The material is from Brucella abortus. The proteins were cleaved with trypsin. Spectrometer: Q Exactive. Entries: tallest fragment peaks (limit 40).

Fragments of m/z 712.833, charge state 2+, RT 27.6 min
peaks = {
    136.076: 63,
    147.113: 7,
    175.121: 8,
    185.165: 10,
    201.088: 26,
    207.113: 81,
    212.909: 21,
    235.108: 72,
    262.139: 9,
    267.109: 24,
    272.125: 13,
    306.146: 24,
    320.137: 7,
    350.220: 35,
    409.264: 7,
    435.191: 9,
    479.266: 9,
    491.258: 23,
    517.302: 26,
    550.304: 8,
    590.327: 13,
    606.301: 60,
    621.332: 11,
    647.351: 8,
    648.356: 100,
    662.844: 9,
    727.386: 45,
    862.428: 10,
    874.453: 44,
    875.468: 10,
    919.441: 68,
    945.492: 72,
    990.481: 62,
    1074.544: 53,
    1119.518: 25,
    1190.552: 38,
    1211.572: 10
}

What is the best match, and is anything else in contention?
{"AYAEAGSEEEQLK": 0.99}

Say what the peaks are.
136.08 Imm-Y, 147.11 y1, 201.09 int. AE, 207.11 a2, 235.11 b2, 272.13 int. AEA, 306.15 b3, 435.19 b4, 517.30 y4, 862.43 y7, 919.44 y8, 990.48 y9, 1119.52 y10, 1190.55 y11

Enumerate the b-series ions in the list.
b2, b3 and b4.